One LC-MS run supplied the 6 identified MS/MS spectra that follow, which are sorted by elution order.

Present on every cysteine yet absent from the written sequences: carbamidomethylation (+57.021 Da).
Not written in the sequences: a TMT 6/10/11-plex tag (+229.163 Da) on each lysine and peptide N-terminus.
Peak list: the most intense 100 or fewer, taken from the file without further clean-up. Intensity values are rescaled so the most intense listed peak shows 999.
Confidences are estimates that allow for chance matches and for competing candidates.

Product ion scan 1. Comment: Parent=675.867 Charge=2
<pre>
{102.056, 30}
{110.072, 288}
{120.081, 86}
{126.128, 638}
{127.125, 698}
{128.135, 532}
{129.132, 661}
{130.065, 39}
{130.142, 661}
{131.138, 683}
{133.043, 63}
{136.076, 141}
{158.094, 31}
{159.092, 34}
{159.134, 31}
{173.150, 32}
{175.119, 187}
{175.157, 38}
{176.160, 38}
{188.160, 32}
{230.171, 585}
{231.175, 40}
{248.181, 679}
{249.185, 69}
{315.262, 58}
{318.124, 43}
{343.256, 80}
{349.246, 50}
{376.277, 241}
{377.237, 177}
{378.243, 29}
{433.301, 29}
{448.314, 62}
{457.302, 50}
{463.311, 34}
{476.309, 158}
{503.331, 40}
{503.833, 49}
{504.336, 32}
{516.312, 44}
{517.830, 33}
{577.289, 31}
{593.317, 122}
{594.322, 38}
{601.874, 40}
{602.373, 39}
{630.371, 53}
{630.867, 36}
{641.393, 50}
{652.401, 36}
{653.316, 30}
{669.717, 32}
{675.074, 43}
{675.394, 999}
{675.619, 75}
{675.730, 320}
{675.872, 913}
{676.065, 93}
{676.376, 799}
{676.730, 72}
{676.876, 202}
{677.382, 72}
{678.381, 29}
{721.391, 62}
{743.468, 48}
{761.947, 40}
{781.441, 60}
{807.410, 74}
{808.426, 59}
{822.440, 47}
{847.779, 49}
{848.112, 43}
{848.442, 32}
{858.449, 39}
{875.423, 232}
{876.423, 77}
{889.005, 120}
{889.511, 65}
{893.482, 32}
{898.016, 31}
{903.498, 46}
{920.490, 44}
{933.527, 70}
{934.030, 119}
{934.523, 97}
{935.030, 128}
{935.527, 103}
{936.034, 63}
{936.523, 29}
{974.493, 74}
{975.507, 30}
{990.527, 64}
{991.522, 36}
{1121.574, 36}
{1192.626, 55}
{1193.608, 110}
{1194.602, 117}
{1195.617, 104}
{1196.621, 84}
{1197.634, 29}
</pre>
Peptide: FVPVACICR (near certain)
Formula: C57[13C]4H100N15[15N]O14S2
Calculated monoisotopic mass: 1349.7151 Da
Precursor neutral mass: 1349.719 Da
Fragment ions: 120.081 immonium F, 126.128 reporter ion, 127.125 reporter ion, 128.135 reporter ion, 129.132 reporter ion, 130.142 reporter ion, 131.138 reporter ion, 133.043 immonium C(cam), 158.094 y_1-NH3, 175.119 y_1, 230.171 whole tag, 231.175 whole tag M+1, 318.124 y_2-NH3, 349.246 a_1, 377.237 b_1, 378.243 b_1 M+1, 448.314 a_2, 476.309 b_2, 743.468 b_5, 875.423 y_7, 876.423 y_7 M+1, 903.498 b_6, 974.493 y_8

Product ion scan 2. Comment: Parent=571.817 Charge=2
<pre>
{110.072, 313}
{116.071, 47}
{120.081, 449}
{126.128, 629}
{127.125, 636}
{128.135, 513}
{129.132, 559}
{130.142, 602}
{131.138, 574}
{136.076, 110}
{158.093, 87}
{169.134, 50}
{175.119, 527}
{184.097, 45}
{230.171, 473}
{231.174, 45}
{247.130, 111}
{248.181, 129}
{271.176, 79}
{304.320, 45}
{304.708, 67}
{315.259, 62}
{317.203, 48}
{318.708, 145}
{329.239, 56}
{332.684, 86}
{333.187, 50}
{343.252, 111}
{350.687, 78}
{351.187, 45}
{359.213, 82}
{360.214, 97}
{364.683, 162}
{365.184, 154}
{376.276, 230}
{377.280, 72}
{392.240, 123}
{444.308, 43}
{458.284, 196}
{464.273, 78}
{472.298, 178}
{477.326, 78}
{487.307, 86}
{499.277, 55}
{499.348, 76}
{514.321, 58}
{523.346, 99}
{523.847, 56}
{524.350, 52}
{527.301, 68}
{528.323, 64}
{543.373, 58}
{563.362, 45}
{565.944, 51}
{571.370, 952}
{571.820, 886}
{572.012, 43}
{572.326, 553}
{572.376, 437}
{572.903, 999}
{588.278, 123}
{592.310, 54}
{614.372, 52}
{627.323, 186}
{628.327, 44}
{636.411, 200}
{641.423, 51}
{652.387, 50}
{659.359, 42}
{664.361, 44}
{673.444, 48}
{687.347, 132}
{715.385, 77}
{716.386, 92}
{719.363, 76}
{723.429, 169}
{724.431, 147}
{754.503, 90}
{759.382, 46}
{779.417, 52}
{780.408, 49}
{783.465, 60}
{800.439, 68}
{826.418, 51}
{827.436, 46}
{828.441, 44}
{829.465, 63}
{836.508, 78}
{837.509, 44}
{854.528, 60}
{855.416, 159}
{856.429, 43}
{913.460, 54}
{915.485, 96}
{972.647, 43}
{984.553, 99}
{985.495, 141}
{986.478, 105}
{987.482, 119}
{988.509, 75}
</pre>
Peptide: SFYPMLR (very likely)
Formula: C51[13C]4H84N11[15N]O12S
Calculated monoisotopic mass: 1141.6157 Da
Precursor neutral mass: 1141.619 Da
Fragment ions: 120.081 immonium F, 126.128 reporter ion, 127.125 reporter ion, 128.135 reporter ion, 129.132 reporter ion, 130.142 reporter ion, 131.138 reporter ion, 136.076 immonium Y, 158.093 y_1-NH3, 175.119 y_1, 230.171 whole tag, 231.174 whole tag M+1, 271.176 y_2-NH3, 317.203 b_1, 464.273 b_2, 499.277 y_4-NH3, 627.323 b_3, 628.327 b_3 M+1, 826.418 y_6, 827.436 a_5, 828.441 a_5 M+1, 855.416 b_5

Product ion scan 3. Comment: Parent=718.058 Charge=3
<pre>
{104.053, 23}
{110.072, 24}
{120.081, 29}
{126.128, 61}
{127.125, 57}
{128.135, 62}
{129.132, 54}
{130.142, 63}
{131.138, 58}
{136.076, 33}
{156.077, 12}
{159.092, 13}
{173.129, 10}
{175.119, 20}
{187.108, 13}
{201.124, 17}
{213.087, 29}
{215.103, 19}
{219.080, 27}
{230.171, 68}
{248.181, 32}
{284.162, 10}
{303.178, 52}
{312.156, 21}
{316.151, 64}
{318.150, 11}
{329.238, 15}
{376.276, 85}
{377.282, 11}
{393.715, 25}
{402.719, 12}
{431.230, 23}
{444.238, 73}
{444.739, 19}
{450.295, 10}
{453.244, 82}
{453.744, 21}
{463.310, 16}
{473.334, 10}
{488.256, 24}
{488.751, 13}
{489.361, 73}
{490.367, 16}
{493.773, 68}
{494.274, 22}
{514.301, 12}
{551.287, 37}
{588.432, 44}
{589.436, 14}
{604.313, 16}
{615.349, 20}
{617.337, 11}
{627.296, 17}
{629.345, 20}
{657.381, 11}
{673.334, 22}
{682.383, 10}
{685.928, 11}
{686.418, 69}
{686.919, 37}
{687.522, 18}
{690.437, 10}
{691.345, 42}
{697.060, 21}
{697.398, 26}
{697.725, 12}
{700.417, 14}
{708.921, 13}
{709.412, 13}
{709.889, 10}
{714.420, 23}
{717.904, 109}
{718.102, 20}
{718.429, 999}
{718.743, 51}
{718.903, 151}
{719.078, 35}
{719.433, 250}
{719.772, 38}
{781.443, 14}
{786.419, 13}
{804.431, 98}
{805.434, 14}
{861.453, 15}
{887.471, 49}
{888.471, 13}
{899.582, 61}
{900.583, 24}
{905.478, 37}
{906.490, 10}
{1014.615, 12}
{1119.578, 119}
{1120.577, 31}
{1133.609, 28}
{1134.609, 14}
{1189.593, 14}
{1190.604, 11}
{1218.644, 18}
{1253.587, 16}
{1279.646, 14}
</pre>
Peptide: HFTVM(+15.99)NYDPDVVLK (near certain)
Formula: C93[13C]8H156N20[15N]2O27S
Calculated monoisotopic mass: 2151.1440 Da
Precursor neutral mass: 2151.152 Da
Fragment ions: 104.053 immonium M, 110.072 immonium H, 120.081 immonium F, 126.128 reporter ion, 127.125 reporter ion, 128.135 reporter ion, 129.132 reporter ion, 130.142 reporter ion, 131.138 reporter ion, 136.076 immonium Y, 230.171 whole tag, 312.156 int. PDV, 376.276 y_1, 377.282 y_1 M+1, 431.230 b_5^2+, 450.295 y_6^2+, 488.256 b_6^2+, 489.361 y_2, 490.367 y_2 M+1, 514.301 b_2, 588.432 y_3, 589.436 y_3 M+1, 615.349 b_3, 627.296 b_8^2+, 686.418 a_4, 714.420 b_4, 861.453 b_5, 899.582 y_6, 900.583 y_6 M+1, 1014.615 y_7, 1189.593 b_8-CH4SO, 1190.604 b_8-CH4SO M+1, 1253.587 b_8

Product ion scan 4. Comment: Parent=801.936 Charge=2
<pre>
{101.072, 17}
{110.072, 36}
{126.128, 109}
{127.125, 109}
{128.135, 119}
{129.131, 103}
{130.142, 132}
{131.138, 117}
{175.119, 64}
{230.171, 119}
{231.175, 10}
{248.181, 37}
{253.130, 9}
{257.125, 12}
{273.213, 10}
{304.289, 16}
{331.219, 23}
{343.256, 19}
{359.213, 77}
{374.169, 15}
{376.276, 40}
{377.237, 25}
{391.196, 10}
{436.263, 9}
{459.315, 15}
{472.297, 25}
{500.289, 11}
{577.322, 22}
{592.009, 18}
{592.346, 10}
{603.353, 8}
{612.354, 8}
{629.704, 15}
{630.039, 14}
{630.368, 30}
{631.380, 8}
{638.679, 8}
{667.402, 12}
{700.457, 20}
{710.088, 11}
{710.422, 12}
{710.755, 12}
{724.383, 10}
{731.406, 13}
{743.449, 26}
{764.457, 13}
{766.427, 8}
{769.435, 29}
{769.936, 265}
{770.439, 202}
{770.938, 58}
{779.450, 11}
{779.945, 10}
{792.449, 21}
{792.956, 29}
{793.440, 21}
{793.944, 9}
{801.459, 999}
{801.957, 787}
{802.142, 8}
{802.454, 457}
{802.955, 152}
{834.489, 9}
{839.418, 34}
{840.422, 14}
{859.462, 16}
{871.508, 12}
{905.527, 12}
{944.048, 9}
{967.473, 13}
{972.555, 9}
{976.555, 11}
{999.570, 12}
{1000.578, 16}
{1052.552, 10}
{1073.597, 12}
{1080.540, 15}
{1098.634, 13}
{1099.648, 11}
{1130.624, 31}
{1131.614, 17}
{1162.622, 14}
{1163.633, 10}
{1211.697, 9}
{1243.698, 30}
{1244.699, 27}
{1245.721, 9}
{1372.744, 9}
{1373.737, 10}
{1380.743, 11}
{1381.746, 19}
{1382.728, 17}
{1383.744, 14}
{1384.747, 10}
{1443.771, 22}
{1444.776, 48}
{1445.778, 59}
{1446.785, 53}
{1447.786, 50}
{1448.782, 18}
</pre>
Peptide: FAEFDQIM(+15.99)K (very likely)
Formula: C68[13C]8H117N13[15N]2O20S
Calculated monoisotopic mass: 1601.8529 Da
Precursor neutral mass: 1601.857 Da
Fragment ions: 101.072 immonium Q, 126.128 reporter ion, 127.125 reporter ion, 128.135 reporter ion, 129.131 reporter ion, 130.142 reporter ion, 131.138 reporter ion, 230.171 whole tag, 231.175 whole tag M+1, 376.276 y_1, 377.237 b_1, 459.315 y_2-CH4SO, 577.322 b_3, 700.457 y_4-CH4SO, 724.383 b_4, 764.457 y_4, 769.936 p-CH4SO^2+, 770.439 p-CH4SO^2+ M+1, 770.938 p-CH4SO^2+ M+2, 839.418 b_5, 840.422 b_5 M+1, 967.473 b_6, 1080.540 b_7
Probably mixed in: ELGTIQQVISER (2+), giving 175.119 y_1, 391.196 y_3, 472.297 b_2, 630.368 b_4, 731.406 y_6, 743.449 b_5, 859.462 y_7, 871.508 b_6, 999.570 b_7, 1073.597 y_9, 1098.634 b_8, 1130.624 y_10, 1243.698 y_11

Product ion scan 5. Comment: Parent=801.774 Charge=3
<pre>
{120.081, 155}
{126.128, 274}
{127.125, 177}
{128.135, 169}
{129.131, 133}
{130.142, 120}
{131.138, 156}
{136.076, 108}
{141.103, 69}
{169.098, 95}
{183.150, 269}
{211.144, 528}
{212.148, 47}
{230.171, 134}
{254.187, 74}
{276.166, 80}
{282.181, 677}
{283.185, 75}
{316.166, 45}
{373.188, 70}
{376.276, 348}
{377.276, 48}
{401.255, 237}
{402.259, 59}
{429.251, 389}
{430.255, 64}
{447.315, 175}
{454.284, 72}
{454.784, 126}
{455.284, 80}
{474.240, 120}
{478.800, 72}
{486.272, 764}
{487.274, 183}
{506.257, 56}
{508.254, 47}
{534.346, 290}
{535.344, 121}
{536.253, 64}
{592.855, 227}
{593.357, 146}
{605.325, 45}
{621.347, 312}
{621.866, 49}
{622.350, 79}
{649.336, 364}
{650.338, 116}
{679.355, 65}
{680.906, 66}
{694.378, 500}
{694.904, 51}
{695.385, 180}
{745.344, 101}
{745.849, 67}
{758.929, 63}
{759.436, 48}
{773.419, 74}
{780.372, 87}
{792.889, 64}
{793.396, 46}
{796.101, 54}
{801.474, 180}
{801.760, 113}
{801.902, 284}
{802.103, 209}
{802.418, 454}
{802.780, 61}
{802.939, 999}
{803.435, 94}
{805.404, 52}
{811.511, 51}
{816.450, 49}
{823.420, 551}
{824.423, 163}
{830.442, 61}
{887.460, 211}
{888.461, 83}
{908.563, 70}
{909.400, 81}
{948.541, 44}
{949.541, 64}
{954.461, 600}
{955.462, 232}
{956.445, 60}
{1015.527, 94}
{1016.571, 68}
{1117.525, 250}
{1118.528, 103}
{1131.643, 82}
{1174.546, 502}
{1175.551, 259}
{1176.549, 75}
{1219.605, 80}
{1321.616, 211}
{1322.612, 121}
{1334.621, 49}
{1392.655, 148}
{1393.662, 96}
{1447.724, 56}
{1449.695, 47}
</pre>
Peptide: RPVGGFLLDGFQGGPAVTETR (very likely)
Formula: C105[13C]4H172N29[15N]O31
Calculated monoisotopic mass: 2402.2909 Da
Precursor neutral mass: 2402.300 Da
Fragment ions: 120.081 immonium F, 126.128 reporter ion, 127.125 reporter ion, 128.135 reporter ion, 129.131 reporter ion, 130.142 reporter ion, 131.138 reporter ion, 230.171 whole tag, 276.166 y_2, 478.800 b_7^2+, 506.257 y_4, 508.254 y_10^2+, 592.855 b_9^2+, 593.357 b_9^2+ M+1, 605.325 y_5, 694.904 b_11^2+, 758.929 b_12^2+, 759.436 b_12^2+ M+1, 773.419 y_7, 796.101 p-NH3^3+, 830.442 y_8, 887.460 y_9, 888.461 y_9 M+1, 949.541 b_17^2+, 1015.527 y_10, 1219.605 y_12, 1334.621 y_13, 1447.724 y_14

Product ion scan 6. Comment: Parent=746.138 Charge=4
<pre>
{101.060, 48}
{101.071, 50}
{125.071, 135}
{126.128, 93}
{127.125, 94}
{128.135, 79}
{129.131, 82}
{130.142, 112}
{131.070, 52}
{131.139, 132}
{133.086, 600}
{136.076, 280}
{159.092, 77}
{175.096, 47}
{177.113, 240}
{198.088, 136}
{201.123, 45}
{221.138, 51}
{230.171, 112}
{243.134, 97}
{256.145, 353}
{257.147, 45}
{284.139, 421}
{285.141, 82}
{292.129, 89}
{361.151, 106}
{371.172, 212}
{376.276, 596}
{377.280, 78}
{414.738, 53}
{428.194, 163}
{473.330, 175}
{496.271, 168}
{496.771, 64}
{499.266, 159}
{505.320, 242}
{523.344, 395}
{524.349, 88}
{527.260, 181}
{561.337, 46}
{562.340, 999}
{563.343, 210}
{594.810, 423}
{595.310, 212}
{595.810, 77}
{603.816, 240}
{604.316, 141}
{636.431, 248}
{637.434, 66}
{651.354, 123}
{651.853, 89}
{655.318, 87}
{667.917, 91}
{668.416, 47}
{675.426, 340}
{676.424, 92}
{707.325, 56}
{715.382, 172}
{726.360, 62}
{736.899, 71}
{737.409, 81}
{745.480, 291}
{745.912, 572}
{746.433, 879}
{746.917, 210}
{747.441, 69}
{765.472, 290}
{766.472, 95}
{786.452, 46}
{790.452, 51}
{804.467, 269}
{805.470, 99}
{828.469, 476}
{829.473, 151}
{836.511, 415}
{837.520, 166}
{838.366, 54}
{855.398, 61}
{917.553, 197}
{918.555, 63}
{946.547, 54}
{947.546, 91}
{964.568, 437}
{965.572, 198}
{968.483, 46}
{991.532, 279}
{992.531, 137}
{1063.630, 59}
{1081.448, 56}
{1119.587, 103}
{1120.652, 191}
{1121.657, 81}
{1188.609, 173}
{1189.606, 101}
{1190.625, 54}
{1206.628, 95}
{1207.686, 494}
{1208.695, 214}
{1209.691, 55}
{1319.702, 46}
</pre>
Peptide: DSGSMMQDLLTVTQNLEVSETPK (very likely)
Formula: C120[13C]8H215N29[15N]2O45S2
Calculated monoisotopic mass: 2980.5139 Da
Precursor neutral mass: 2980.523 Da
Fragment ions: 101.071 immonium Q, 126.128 reporter ion, 127.125 reporter ion, 128.135 reporter ion, 129.131 reporter ion, 130.142 reporter ion, 131.139 reporter ion, 230.171 whole tag, 376.276 y_1, 377.280 y_1 M+1, 473.330 y_2, 707.325 b_5, 790.452 y_5, 838.366 b_6, 1081.448 b_8
Probably mixed in: QVEELYQSLLELGEK (3+), giving 505.320 y_2, 562.340 y_3, 675.426 y_4, 715.382 b_4, 804.467 y_5, 828.469 b_5, 917.553 y_6, 991.532 b_6, 1119.587 b_7, 1206.628 b_8, 1319.702 b_9

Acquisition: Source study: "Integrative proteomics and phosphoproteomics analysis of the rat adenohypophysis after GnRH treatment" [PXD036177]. The specimen is from Rattus norvegicus. Sample details: material: adenohypophysis; multiplexed conditions: negative control and GnRH (gonadorelin) treated. The peptides result from digestion with trypsin. Precursors were fragmented using HCD; instrument: Q Exactive HF.